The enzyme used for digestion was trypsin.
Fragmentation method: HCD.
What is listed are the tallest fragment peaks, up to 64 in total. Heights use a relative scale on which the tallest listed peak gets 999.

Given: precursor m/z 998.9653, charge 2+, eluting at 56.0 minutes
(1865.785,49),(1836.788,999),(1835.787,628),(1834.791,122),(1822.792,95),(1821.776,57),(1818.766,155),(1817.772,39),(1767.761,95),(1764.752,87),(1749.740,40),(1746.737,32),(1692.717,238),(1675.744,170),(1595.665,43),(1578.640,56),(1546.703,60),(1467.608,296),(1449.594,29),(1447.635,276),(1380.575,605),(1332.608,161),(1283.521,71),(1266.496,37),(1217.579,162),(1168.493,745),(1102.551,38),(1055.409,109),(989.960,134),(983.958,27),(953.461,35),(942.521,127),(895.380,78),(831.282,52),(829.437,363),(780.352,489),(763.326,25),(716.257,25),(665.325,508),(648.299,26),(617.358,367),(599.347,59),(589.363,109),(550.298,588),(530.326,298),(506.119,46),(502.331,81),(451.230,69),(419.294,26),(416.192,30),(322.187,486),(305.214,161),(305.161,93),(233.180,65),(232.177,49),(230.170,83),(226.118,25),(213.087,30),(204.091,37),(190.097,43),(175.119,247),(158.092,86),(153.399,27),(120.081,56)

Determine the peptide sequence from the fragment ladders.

The precursor at m/z 998.9653, charge 2+, has a neutral mass of 1995.916 Da.

y ions in order from the C-terminus, measured from water plus a proton (19.018):
y1 175.119: +156.101 = R
y2 322.187: +147.068 = F
y3 451.230: +129.043 = E
y4 550.298: +99.068 = V
y5 665.325: +115.027 = D
y6 780.352: +115.027 = D
y7 895.380: +115.028 = D
y8 1055.409: +160.029 = C(+57.02)
y9 1168.493: +113.084 = L/I
y10 1283.521: +115.028 = D
y11 1380.575: +97.054 = P
y12 1467.608: +87.033 = S
y13 1595.665: +128.057 = Q
The whole peptide (MH+) lies 401.26 above the last y ion, matching P with the terminal +304.21

The b ladder begins at 1.007 (a proton) and is read from the N-terminus:
b2 530.326: +529.319 = possibly P + Q, after taking off the terminal +304.21 (order not shown)
b3 617.358: +87.032 = S
b5 829.437: +212.079 = possibly D + P (order not shown)
b6 942.521: +113.084 = L/I
b7 1102.551: +160.030 = C(+57.02)
b8 1217.579: +115.028 = D
b9 1332.608: +115.029 = D
b10 1447.635: +115.027 = D
b11 1546.703: +99.068 = V
b12 1675.744: +129.041 = E
Last b ion to MH+ minus water: 303.17 = possibly F + R (order not shown)

The matching sequence is [+304.2071]-PQSPDLC[+57.0215]DDDVEFR, which has a calculated mass of 1995.917 Da. The mass differences alone cannot distinguish L from I.

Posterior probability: 99%
Fragment assignments: {"imm. F": 120.081, "y1-NH3": 158.092, "y1": 175.119, "internal PD": 213.087, "y2-NH3": 305.161, "cleaved tag": 305.214, "y2": 322.187, "y3": 451.230, "a2": 502.331, "internal C[+57.0215]DDD": 506.119, "b2": 530.326, "y4": 550.298, "a3": 589.363, "b3-H2O": 599.347, "b3": 617.358, "y5-NH3": 648.299, "y5": 665.325, "internal PDLC[+57.0215]DD": 716.257, "y6-NH3": 763.326, "y6": 780.352, "b5": 829.437, "y7": 895.380, "b6": 942.521, "parent-H2O^2": 989.960, "y8": 1055.409, "b7": 1102.551, "y9": 1168.493, "b8": 1217.579, "y10-NH3": 1266.496, "y10": 1283.521, "b9": 1332.608, "y11": 1380.575, "b10": 1447.635, "y12-H2O": 1449.594, "y12": 1467.608, "b11": 1546.703, "y13-NH3": 1578.640, "y13": 1595.665, "b12": 1675.744}